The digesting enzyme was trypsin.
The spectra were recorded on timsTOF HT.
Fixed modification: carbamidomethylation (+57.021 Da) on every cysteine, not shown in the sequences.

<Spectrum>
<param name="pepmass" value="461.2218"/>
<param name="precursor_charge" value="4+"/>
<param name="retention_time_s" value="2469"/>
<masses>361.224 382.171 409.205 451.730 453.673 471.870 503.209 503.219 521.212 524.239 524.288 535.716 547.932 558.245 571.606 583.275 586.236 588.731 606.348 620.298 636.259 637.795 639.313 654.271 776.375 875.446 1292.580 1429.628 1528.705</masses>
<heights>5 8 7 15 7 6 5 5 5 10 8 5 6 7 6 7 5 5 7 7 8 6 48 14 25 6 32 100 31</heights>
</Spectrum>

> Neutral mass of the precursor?
By the relation M = (m/z − 1.00728) × 4, M is 1840.858 Da.

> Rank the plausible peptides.
  EAIVHCEQVHDYVSR | 99%

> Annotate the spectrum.
y11 (1429.63) | y5 (639.31) | y10 (1292.58) | y12 (1528.71) | y6 (776.38) | y4 (524.29) | y14+++ (571.61) | y7 (875.45) | y10-H2O++ (637.80) | y13+++ (547.93) | y3 (361.22)

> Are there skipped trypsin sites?
Zero.